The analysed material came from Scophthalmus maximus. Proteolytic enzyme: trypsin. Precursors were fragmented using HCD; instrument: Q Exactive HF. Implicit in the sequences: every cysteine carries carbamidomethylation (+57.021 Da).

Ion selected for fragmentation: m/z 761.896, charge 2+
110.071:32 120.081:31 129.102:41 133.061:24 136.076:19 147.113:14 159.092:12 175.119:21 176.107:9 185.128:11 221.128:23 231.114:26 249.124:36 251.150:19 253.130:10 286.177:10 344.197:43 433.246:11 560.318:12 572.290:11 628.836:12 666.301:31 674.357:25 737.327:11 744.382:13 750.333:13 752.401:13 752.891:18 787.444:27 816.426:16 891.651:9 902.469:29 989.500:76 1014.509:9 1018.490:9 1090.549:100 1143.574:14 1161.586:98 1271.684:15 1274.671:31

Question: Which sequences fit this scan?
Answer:
* FTIATSDLNANSLR - 99%

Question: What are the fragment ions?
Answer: 175.119 y1+, 560.318 y5+, 674.357 y6+, 787.444 y7+, 902.469 y8+, 989.500 y9+, 1090.549 y10+, 1161.586 y11+, 1274.671 y12+, 249.124 b2+, 433.246 b4+, 1143.574 y11-H2O+, 572.290 y11-H2O++, 628.836 y12-H2O++, 231.114 b2-H2O+, 344.197 b3-H2O+, 221.128 a2+, 752.891 precursor-H2O++, 185.128 int(IA), 286.177 int(TIA), 120.081 immonium F

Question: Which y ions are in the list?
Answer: y1, y5, y6, y7, y8, y9, y10, y11 and y12.

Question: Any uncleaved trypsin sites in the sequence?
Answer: Missed cleavages: none.

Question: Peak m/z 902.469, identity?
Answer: You are looking at y8+ at m/z 902.469, which corresponds to the last 8 residues (DLNANSLR), charge 1+.

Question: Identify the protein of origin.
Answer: Protein disulfide-isomerase (pdia2, A0A8D2ZKW6), residues 381 to 394; the same sequence is also encoded elsewhere (other genes: 2).